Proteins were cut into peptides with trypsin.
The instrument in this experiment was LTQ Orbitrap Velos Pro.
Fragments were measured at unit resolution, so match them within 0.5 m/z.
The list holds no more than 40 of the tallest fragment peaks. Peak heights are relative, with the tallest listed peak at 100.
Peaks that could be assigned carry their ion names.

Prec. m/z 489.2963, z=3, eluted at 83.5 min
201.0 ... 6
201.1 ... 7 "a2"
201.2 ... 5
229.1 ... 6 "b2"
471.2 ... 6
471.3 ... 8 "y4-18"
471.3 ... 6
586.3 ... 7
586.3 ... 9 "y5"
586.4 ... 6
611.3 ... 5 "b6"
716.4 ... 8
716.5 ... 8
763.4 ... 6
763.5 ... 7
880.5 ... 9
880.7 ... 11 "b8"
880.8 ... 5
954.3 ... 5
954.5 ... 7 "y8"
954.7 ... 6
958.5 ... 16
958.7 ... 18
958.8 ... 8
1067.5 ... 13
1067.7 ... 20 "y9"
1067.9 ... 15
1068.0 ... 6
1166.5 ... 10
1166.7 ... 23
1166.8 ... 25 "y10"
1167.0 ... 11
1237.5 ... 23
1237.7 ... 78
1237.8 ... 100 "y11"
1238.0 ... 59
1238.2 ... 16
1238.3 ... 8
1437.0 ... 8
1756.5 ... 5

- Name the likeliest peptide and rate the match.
  DIAVLVLRPDINK (0.99)

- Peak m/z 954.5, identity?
  m/z 954.5: y8, the last 8 residues (VLRPDINK), charge 1+.

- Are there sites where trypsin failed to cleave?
  Missed cleavages: none.

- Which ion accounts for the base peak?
  The peak at m/z 1237.8 is y11: the last 11 residues (AVLVLRPDINK), charge 1+.